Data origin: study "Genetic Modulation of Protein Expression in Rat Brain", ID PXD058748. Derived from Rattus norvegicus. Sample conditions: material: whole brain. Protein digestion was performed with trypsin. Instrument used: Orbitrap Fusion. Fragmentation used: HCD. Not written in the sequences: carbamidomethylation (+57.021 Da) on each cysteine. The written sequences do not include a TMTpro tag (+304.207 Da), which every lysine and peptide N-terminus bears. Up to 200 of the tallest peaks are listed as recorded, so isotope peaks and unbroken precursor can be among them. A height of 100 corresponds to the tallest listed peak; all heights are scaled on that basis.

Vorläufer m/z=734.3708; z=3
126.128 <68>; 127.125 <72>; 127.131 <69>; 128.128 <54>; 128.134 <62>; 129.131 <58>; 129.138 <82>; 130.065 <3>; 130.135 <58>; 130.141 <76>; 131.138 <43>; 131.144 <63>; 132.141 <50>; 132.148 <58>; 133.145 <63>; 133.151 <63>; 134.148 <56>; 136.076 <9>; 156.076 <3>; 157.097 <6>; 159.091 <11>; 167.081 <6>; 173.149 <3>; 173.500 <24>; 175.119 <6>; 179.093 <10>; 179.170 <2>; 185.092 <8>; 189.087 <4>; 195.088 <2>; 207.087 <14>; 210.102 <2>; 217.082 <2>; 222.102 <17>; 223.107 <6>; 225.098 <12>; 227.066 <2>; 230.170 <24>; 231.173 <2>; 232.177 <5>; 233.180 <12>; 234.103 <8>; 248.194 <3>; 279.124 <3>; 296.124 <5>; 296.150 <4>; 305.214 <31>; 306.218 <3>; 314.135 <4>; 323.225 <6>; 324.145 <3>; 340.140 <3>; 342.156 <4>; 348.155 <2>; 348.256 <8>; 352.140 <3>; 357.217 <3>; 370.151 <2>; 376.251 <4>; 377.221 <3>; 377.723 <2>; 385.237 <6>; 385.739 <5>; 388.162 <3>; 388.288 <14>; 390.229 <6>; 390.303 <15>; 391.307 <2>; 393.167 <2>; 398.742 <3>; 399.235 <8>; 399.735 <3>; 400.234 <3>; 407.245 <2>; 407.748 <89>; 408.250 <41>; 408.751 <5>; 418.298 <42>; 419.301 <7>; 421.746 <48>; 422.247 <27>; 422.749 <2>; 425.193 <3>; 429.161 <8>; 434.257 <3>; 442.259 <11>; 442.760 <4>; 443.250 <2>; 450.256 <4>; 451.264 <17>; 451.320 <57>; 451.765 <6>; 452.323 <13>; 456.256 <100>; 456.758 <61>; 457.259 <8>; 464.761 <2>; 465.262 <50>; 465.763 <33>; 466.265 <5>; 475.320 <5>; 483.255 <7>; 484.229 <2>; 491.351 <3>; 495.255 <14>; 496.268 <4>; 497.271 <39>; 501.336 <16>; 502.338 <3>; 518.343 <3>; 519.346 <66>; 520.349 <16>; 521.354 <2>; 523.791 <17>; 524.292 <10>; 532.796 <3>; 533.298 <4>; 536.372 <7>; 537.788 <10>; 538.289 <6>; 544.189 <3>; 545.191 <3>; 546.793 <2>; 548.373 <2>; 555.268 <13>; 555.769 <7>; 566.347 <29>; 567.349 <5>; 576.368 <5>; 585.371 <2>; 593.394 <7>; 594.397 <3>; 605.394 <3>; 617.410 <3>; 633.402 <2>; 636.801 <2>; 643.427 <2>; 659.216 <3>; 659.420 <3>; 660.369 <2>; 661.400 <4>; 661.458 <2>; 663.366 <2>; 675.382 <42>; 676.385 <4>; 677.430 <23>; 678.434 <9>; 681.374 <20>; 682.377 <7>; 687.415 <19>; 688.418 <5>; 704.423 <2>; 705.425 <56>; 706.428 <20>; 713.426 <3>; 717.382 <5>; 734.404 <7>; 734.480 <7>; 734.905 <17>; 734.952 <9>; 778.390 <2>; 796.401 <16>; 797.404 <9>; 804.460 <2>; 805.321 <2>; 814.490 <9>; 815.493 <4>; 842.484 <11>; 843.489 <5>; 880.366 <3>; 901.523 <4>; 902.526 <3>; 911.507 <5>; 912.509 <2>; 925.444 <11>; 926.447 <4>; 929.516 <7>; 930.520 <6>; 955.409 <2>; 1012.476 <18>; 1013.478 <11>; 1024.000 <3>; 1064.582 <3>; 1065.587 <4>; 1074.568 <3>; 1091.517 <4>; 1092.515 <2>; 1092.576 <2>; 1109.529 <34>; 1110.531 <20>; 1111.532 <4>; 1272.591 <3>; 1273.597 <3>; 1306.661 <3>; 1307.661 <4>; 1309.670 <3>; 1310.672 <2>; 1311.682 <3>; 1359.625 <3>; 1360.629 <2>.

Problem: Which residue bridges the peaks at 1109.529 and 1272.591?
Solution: Here the gap is 163.062, a match for tyrosine (Y) with its residue mass of 163.063.

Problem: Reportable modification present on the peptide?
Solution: None to report.

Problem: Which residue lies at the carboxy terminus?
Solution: Lysine, i.e. K.

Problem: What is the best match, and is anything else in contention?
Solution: LTWHSYPSEDDDK [99%]

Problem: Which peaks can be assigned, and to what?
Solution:
y1: 451.320
y2: 566.347
y3: 681.374
y4: 796.401
y5: 925.444
y6: 1012.476
y7: 1109.529
y7^2: 555.268
y8: 1272.591
y8^2: 636.801
y9: 1359.625
b1: 418.298
b2: 519.346
b3: 705.425
b4: 842.484
b4^2: 421.746
b5: 929.516
b5^2: 465.262
b6: 1092.576
b6^2: 546.793
y3-H2O: 663.366
y4-H2O: 778.390
y7-H2O: 1091.517
b2-H2O: 501.336
b3-H2O: 687.415
b5-H2O: 911.507
b5-H2O^2: 456.256
b6-H2O: 1074.568
b6-H2O^2: 537.788
a1: 390.303
a2: 491.351
a3: 677.430
a4: 814.490
a5: 901.523
a6: 1064.582
internal PS-CO: 157.097
internal PS-H2O: 167.081
internal PS: 185.092
internal SE-CO: 189.087
internal HS-H2O: 207.087
internal SE: 217.082
internal HS: 225.098
internal PSE-H2O: 296.124
internal WH-CO: 296.150
internal PSE: 314.135
internal WH: 324.145
internal SYP: 348.155
internal HSY-H2O: 370.151
internal HSY: 388.162
internal TWH: 425.193
internal PSED: 429.161
internal PSEDD: 544.189
internal PSEDDD: 659.216
Imm-Y: 136.076
Imm-W: 159.091
intact tag: 305.214
reporter: 126.128
reporter: 127.125
reporter: 127.131
reporter: 128.128
reporter: 128.134
reporter: 129.131
reporter: 129.138
reporter: 130.135
reporter: 130.141
reporter: 131.138
reporter: 131.144
reporter: 132.141
reporter: 132.148
reporter: 133.145
reporter: 133.151
reporter: 134.148
intact tag isotope: 306.218
a1 isotope: 391.307
b1 isotope: 419.301
b4^2 isotope: 422.247
b4^2 2nd isotope: 422.749
y1 isotope: 452.323
b5-H2O^2 isotope: 456.758
b5-H2O^2 2nd isotope: 457.259
b5^2 isotope: 465.763
b5^2 2nd isotope: 466.265
b2-H2O isotope: 502.338
b2 isotope: 520.349
b2 2nd isotope: 521.354
b6-H2O^2 isotope: 538.289
y7^2 isotope: 555.769
y2 isotope: 567.349
a3 isotope: 678.434
y3 isotope: 682.377
b3-H2O isotope: 688.418
b3 isotope: 706.428
y4 isotope: 797.404
a4 isotope: 815.493
b4 isotope: 843.489
a5 isotope: 902.526
b5-H2O isotope: 912.509
y5 isotope: 926.447
b5 isotope: 930.520
y6 isotope: 1013.478
a6 isotope: 1065.587
y7-H2O isotope: 1092.515
y7 isotope: 1110.531
y7 2nd isotope: 1111.532
y8 isotope: 1273.597
y9 isotope: 1360.629

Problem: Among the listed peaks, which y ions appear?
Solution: y1, y2, y3, y4, y5, y6, y7, y8 and y9.

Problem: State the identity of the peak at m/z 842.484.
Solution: m/z 842.484 is b4: the first 4 residues (LTWH), charge 1+.